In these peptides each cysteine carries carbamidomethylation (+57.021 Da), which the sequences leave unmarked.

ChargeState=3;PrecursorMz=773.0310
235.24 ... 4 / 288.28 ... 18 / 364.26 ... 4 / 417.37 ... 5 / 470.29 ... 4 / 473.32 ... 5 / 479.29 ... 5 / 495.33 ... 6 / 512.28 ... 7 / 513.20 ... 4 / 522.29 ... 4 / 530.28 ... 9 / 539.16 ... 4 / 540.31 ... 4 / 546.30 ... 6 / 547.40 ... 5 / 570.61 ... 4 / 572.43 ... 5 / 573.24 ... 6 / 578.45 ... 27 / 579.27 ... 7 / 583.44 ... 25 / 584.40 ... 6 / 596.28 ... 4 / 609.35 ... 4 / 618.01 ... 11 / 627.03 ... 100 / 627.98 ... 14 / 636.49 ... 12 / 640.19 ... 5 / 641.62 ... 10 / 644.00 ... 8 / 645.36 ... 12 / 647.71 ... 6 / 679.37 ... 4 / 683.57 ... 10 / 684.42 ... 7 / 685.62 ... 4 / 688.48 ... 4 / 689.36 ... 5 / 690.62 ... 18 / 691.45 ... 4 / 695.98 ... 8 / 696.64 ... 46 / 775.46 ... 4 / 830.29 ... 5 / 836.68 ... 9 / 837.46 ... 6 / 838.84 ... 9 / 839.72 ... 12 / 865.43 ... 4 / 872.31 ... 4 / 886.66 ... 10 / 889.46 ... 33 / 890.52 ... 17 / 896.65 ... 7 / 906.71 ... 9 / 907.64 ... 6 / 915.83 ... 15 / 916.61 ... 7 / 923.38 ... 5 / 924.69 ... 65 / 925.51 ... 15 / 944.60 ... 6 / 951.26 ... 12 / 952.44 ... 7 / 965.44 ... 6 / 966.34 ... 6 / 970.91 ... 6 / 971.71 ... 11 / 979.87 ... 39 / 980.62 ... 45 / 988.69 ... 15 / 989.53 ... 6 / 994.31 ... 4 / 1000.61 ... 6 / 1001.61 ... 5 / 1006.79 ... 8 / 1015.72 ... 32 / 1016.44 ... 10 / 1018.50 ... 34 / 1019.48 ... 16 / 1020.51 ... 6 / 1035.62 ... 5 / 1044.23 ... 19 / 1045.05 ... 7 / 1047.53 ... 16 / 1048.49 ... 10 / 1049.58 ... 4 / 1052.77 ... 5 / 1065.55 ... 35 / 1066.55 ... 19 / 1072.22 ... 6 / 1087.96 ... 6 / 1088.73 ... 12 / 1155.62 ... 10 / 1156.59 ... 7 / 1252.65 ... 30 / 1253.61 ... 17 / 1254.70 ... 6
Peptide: AAAQQGNHSSLPHEDEVEELR (confidence 99%)
Mods: none | Molecular formula: C95H149N31O37 | Matched intensity: 49% | Cleavages seen: 14 of 20 | Protein: Pyruvate dehydrogenase E1 component (B9G79_16325, A0A1Z3NC53) | Neutral mass: 2316.071 Da
Peak identities:
ion	m/z
y2+	288.28
y3+	417.37
b5+	470.29
y4+	546.30
y9++	578.45
y10-H2O++	618.01
y10++	627.03
y5+	645.36
y11++	683.57
y14++	838.84
b9+	865.43
b17++	886.66
y7+	889.46
y7+ isotope	890.52
y16++	924.69
b18++	951.26
y17++	988.69
b19++	1015.72
y8+	1018.50
y8+ isotope	1019.48
b11-H2O+	1047.53
b11-H2O+ isotope	1048.49
b11+	1065.55
b11+ isotope	1066.55
b20++	1072.22
y9+	1155.62
y9+ isotope	1156.59
y10+	1252.65
y10+ isotope	1253.61

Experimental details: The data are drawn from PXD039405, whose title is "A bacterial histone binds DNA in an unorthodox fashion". Recorded for this sample: organism: Bdellovibrio bacteriovorus; material: cells; extract: sucrose gradient top fraction (soluble cytosolic proteins); method: LTQ Orbitrap Velos, CID, 120 min stepped gradient. The enzyme used for digestion was trypsin. How were the ions fragmented? By CID. Fragment tolerance: 0.5 m/z.